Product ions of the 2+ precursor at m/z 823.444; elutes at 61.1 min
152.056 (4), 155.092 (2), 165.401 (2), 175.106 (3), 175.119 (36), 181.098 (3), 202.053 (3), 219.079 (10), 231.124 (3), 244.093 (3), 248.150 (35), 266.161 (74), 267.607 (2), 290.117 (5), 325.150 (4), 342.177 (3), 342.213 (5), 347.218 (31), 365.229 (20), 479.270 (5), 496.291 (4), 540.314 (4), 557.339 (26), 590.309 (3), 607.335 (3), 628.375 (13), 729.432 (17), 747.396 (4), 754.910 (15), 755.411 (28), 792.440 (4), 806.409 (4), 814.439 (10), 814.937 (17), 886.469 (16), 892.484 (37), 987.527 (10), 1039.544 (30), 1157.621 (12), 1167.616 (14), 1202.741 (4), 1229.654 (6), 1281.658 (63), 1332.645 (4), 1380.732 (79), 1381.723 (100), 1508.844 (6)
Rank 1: HKVNQFYTAPTAIR - high
Elemental formula: C75H116N22O20; Calculated monoisotopic mass: 1644.8736 Da; Bond coverage: 10 of 13; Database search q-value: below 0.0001; Protein: Acetyl-coenzyme A synthetase (acs, Q5LSF5); Residues: 353-366; Taxon: Ruegeria pomeroyi; Order taken from the database: P10-I13
Fragment assignments: 1381.723 (y12 iso1), 1380.732 (y12), 266.161 (b2), 1281.658 (y11), 892.484 (y8), 175.119 (y1), 248.150 (b2-H2O), 347.218 (b3-H2O), 1039.544 (y9), 557.339 (y5), 365.229 (b3), 814.937 (precursor-NH3++), 729.432 (y7), 754.910 (y13++), 1167.616 (y10), 628.375 (y6), 814.439 (precursor-H2O++), 1508.844 (y13), 479.270 (b4), 342.213 (y3-NH3), 540.314 (y5-NH3), 590.309 (b5-NH3), 607.335 (b5), 342.177 (int VNQ)
Probable second peptide in the scan: AM[Oxidation]AEAGITPAQVTGTGR/2 at m/z 823.91, with 219.079 (b2), 290.117 (b3), 886.469 (y9), 987.527 (y10), 1157.621 (y12)

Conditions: The study's record names Alteromonas macleodii and Ruegeria pomeroyi DSS-3. Recorded for this sample: strain: DSS-3; material: cells; medium: acetate. The proteins had been digested by trypsin. Spectrometer: Orbitrap Fusion.